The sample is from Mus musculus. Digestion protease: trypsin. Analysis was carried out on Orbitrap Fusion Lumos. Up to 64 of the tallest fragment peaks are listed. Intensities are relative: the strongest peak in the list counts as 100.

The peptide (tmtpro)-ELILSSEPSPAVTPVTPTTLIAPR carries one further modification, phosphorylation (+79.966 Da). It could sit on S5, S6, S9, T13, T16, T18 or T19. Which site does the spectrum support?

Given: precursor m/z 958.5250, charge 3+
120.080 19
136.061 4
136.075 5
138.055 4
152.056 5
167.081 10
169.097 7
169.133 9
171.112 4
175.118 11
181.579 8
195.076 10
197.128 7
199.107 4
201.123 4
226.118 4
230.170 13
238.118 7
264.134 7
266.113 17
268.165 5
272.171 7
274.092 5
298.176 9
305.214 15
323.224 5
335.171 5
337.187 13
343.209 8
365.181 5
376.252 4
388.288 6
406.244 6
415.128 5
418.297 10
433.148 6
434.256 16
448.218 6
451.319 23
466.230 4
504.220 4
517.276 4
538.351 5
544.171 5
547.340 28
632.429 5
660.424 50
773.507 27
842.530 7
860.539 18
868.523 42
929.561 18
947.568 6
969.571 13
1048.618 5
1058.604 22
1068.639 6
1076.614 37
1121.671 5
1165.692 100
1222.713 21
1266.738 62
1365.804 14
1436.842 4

Putting the modification on S9 matches b6 at 947.568 and b7 at 1076.614; putting it on S6 does not. For b5 at 860.539, b6 at 947.568 and b7 at 1076.614, S9 gives a match and placement on S5 gives none. A fit to y12 at 1266.738, y13 at 1365.804 and y14 at 1436.842 is obtained with S9 and not with T13. It is on S9, making the peptide (tmtpro)-ELILSSEPS(ph)PAVTPVTPTTLIAPR.

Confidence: 99%
Labelled peaks: 1165.69 -> y11; 1266.74 -> y12; 660.42 -> b3; 868.52 -> y8; 1076.61 -> b7; 547.34 -> b2; 773.51 -> b4; 1058.60 -> b7-H2O; 929.56 -> b6-H2O; 860.54 -> b5; 434.26 -> b1; 305.21 -> tag ion; 1365.80 -> y13; 969.57 -> y9; 175.12 -> y1; 169.13 -> internal-PV-CO; 298.18 -> internal-VTP; 343.21 -> y3; 272.17 -> y2; 169.10 -> internal-PA; 197.13 -> internal-PV; 842.53 -> b5-H2O; 433.15 -> internal-PS(ph)PA; 947.57 -> b6; 1068.64 -> y10; 1048.62 -> a7; 632.43 -> a3; 268.17 -> internal-PAV; 201.12 -> internal-LS; 199.11 -> internal-TP; 171.11 -> internal-AV; 1436.84 -> y14